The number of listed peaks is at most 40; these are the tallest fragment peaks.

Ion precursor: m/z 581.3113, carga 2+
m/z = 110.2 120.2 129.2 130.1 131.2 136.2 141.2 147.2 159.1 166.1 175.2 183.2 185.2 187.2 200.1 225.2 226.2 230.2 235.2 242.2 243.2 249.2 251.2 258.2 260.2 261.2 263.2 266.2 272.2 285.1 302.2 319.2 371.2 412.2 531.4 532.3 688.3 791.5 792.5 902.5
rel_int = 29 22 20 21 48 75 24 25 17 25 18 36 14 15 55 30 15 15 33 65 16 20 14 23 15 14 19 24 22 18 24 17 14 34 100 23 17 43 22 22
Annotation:
147.2	y(1)+
260.2	y(2)+
531.4	y(5)+
266.2	y(5)++
791.5	y(7)+
242.2	b(2)+
371.2	b(3)+
129.2	y(1)-H2O+
130.1	y(1)-NH3+
225.2	b(2)-NH3+
902.5	b(8)+ or y(8)-H2O+
136.2	imm(Y)
532.3	y(5)+ isotope
792.5	y(7)+ isotope
Sequence: LQEPYPSSLK
Assignment confidence: confident
Not ruled out: none
Mods: none; Calculated mass: 1160.6077 Da; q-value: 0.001

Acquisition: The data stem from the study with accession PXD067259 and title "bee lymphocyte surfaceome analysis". The sample comes from Apis mellifera. Sample conditions: material: hemocytes; extract: cell-surface tryptic shaving peptides. Cleavage enzyme: trypsin. Tandem mass spectra were obtained on Orbitrap Exploris 240 by means of HCD fragmentation. Fragment masses are of low resolution, good to about 0.5 m/z.